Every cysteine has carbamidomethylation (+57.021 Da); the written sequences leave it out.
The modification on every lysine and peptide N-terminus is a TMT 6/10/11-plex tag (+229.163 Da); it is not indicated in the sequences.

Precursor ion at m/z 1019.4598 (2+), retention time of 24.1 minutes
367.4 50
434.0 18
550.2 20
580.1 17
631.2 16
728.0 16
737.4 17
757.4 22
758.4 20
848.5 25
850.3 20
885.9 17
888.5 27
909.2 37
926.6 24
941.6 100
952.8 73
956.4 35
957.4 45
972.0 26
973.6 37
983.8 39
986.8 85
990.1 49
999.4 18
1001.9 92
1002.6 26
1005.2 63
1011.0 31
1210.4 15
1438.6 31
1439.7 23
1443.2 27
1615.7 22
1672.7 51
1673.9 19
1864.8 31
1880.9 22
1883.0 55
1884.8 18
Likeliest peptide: HGSSSGSSSSYGQHGSGSR, probability 60%
Neutral mass: 2036.905 Da
Peak identities:
367.4 → b1
580.1 → b4-H2O
728.0 → y7
888.5 → a8
1438.6 → b13
1439.7 → b13 iso1
1615.7 → b15-NH3

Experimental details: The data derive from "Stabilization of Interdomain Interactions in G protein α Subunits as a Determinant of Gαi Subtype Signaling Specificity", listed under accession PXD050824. Material from Homo sapiens was analysed. Protein cleavage by trypsin. Instrument = Orbitrap Fusion; fragmentation = CID. Low-resolution MS/MS; allow 0.5 m/z on fragment masses.